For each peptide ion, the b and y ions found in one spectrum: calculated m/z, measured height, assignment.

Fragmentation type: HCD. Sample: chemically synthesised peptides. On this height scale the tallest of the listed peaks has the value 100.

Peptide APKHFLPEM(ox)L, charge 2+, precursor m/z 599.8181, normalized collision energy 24
> 132.102[3] = y1+
> 169.097[3] = b2+
> 279.137[22] = y2+
> 297.192[6] = b3+
> 408.180[3] = y3+
> 434.251[2] = b4+
> 460.753[7] = b8++
> 505.233[98] = y4+
> 515.773[3] = y8++
> 534.271[66] = b9++
> 564.299[12] = y9++
> 581.319[15] = b5+
> 618.317[14] = y5+
> 694.404[100] = b6+
> 765.385[3] = y6+
> 791.456[4] = b7+
> 902.444[7] = y7+
> 920.499[18] = b8+
> 1030.539[5] = y8+
> 1067.534[3] = b9+
> 1127.592[1] = y9+

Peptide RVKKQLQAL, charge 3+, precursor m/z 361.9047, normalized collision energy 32
> 132.102[100] = y1+
> 203.139[17] = y2+
> 256.177[20] = b2+
> 256.687[7] = b4++
> 320.716[28] = b5++
> 377.258[28] = b6++
> 384.272[21] = b3+
> 441.288[15] = b7++
> 476.806[18] = b8++
> 640.425[17] = b5+
> 753.509[9] = b6+

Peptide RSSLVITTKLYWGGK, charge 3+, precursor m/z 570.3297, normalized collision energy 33
> 147.113[22] = y1+
> 204.134[12] = y2+
> 244.140[2] = b2+
> 261.156[23] = y3+
> 272.166[4] = b5++
> 328.708[2] = b6++
> 331.172[2] = b3+
> 362.195[1] = y6++
> 379.232[7] = b7++
> 426.242[8] = y7++
> 444.257[35] = b4+
> 447.235[24] = y4+
> 476.766[9] = y8++
> 527.290[14] = y9++
> 543.325[100] = b5+
> 550.345[10] = b10++
> 583.832[7] = y10++
> 610.298[32] = y5+
> 631.877[2] = b11++
> 656.409[40] = b6+
> 723.382[43] = y6+
> 753.427[2] = b13++
> 757.457[16] = b7+
> 851.477[19] = y7+
> 858.504[16] = b8+
> 952.525[19] = y8+
> 986.599[3] = b9+
> 1053.573[23] = y9+
> 1166.657[5] = y10+

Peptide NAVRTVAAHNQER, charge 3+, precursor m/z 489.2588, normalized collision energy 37
> 175.119[24] = y1+
> 186.087[6] = b2+
> 271.656[3] = b5++
> 285.156[3] = b3+
> 304.162[6] = y2+
> 321.190[1] = b6++
> 342.165[44] = y5++
> 356.709[2] = b7++
> 377.683[7] = y6++
> 413.202[4] = y7++
> 432.220[21] = y3+
> 441.257[5] = b4+
> 460.757[4] = b9++
> 462.736[2] = y8++
> 513.260[2] = y9++
> 517.778[6] = b10++
> 542.305[11] = b5+
> 546.263[100] = y4+
> 581.807[2] = b11++
> 591.310[4] = y10++
> 640.845[16] = y11++
> 646.329[3] = b12++
> 676.363[15] = y12++
> 683.322[30] = y5+
> 712.410[32] = b7+
> 754.359[15] = y6+
> 783.447[65] = b8+
> 825.396[11] = y7+
> 920.506[2] = b9+
> 924.465[2] = y8+
> 1025.512[2] = y9+

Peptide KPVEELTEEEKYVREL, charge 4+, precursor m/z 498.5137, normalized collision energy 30
> 132.102[25] = y1+
> 209.126[1] = y3++
> 226.155[7] = b2+
> 227.637[1] = b4++
> 292.158[2] = b5++
> 325.223[9] = b3+
> 340.192[3] = y5++
> 399.224[4] = b7++
> 404.240[4] = y6++
> 417.246[5] = y3+
> 432.554[6] = y10+++
> 454.266[14] = b4+
> 468.761[6] = y7++
> 470.249[3] = y11+++
> 516.314[12] = y4+
> 533.282[14] = y8++
> 583.309[61] = b5+
> 589.300[13] = y14+++
> 597.804[45] = y9++
> 648.328[100] = y10++
> 679.377[19] = y5+
> 696.393[17] = b6+
> 704.870[17] = y11++
> 769.391[4] = y12++
> 797.440[1] = b7+
> 807.472[5] = y6+
> 936.515[5] = y7+
> 1065.557[3] = y8+

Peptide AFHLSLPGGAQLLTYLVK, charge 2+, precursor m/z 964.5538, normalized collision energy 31
> 147.113[5] = y1+
> 246.181[6] = y2+
> 356.172[100] = b3+
> 359.265[4] = y3+
> 469.256[37] = b4+
> 522.329[7] = y4+
> 540.285[5] = b11++
> 556.288[42] = b5+
> 596.827[5] = b12++
> 623.376[17] = y5+
> 630.372[2] = y12++
> 653.369[6] = b13++
> 669.372[36] = b6+
> 703.893[5] = b14++
> 736.460[6] = y6+
> 766.425[1] = b7+
> 785.425[1] = b15++
> 849.544[3] = y7+
> 855.501[9] = y16++
> 951.505[2] = b10+
> 977.603[2] = y8+
> 1048.640[1] = y9+
> 1079.563[3] = b11+
> 1105.662[3] = y10+
> 1162.683[5] = y11+
> 1192.647[2] = b12+
> 1259.736[84] = y12+
> 1305.731[1] = b13+
> 1372.820[9] = y13+
> 1459.852[15] = y14+
> 1572.936[4] = y15+

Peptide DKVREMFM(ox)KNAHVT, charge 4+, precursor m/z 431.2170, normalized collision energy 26
> 110.071[4] = H immonium
> 120.066[33] = y1+
> 219.134[11] = y2+
> 244.129[3] = b2+
> 271.140[2] = y5++
> 314.674[2] = b5++
> 343.198[2] = b3+
> 356.193[4] = y3+
> 380.195[2] = b6++
> 394.532[4] = b9+++
> 408.705[4] = y7++
> 432.546[3] = b10+++
> 453.729[10] = b7++
> 460.557[2] = y11+++
> 482.239[2] = y8++
> 493.580[27] = y12+++
> 501.911[100] = b12+++
> 527.246[4] = b8++
> 534.934[19] = b13+++
> 536.278[6] = y13+++
> 541.273[23] = y5+
> 591.294[4] = b9++
> 752.363[11] = b12++
> 759.382[2] = b6+

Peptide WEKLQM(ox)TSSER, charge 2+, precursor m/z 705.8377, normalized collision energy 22
> 175.119[9] = y1+
> 304.162[2] = y2+
> 316.129[19] = b2+
> 391.194[3] = y3+
> 444.224[12] = b3+
> 478.226[6] = y4+
> 548.277[100] = y9++
> 557.308[21] = b4+
> 579.273[9] = y5+
> 612.798[14] = y10++
> 685.367[9] = b5+
> 726.309[18] = y6+
> 832.402[3] = b6+
> 854.367[31] = y7+
> 967.451[38] = y8+
> 1095.546[13] = y9+
> 1107.514[2] = b9+
> 1236.557[4] = b10+